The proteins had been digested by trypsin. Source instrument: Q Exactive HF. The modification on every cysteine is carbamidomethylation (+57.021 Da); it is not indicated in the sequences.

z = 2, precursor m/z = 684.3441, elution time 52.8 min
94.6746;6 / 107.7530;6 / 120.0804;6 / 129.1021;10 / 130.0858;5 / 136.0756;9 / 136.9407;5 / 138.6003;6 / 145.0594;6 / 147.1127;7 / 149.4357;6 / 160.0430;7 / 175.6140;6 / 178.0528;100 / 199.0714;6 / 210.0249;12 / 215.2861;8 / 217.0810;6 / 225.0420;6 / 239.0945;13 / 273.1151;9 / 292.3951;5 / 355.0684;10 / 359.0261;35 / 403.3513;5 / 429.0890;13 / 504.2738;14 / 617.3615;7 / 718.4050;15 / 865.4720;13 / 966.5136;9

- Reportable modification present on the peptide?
  Yes, as follows: acetylation on the N-terminus.

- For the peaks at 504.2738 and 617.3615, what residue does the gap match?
  The gap is 113.0877, which matches leucine or isoleucine (L/I), residue mass 113.0841.

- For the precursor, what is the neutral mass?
  A neutral mass of 1366.674 Da follows from (m/z − 1.00728) × 2.

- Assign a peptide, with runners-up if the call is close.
  [Acetyl]-SSGQTFTLSNGVK, very strong

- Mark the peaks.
  - 120.0804: immonium F
- 129.1021: y1-H2O+
- 130.0858: y1-NH3+
- 147.1127: y1+
- 199.0714: b2-H2O+
- 217.0810: b2+
- 273.1151: internal SGQ
- 504.2738: y5+
- 617.3615: y6+
- 718.4050: y7+
- 865.4720: y8+
- 966.5136: y9+

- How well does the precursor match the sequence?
  A theoretical m/z of 684.3437 puts the error at +0.6 ppm.